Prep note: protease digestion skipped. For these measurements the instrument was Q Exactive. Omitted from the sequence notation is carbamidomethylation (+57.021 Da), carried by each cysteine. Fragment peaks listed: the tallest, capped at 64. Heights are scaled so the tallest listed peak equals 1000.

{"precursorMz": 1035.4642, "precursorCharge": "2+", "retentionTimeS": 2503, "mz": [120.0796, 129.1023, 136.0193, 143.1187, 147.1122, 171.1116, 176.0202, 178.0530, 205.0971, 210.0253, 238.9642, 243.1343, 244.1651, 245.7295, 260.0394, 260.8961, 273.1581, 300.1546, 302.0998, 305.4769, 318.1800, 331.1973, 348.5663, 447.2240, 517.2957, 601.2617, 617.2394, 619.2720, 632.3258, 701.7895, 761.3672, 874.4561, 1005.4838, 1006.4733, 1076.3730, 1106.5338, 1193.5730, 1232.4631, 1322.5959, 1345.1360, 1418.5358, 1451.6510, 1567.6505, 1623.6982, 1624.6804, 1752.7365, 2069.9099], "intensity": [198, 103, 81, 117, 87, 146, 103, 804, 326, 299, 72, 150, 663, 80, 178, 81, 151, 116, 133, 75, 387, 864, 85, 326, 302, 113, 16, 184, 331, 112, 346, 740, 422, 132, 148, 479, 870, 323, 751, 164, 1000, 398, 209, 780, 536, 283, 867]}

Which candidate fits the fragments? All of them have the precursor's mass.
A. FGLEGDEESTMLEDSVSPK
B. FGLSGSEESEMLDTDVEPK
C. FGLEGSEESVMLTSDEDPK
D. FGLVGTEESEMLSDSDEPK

FGLEGDEESTMLEDSVSPK, labeled A. Matches among the b and y ions: 18 for A, 5 for B, 7 for C and 6 for D.

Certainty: 99%
Assigned peaks: 120.0796 imm F, 129.1023 y1-18, 143.1187 internal-GL-28, 147.1122 y1, 171.1116 internal-GL, 205.0971 b2, 243.1343 internal-LE, 244.1651 y2, 300.1546 internal-GLE, 302.0998 internal-EGD, 318.1800 b3, 331.1973 y3, 447.2240 b4, 517.2957 y5, 601.2617 b6-18, 619.2720 b6, 632.3258 y6, 761.3672 y7, 874.4561 y8, 1005.4838 y9, 1106.5338 y10, 1193.5730 y11, 1322.5959 y12, 1451.6510 y13, 1623.6982 y15, 1752.7365 y16, 2069.9099 precursor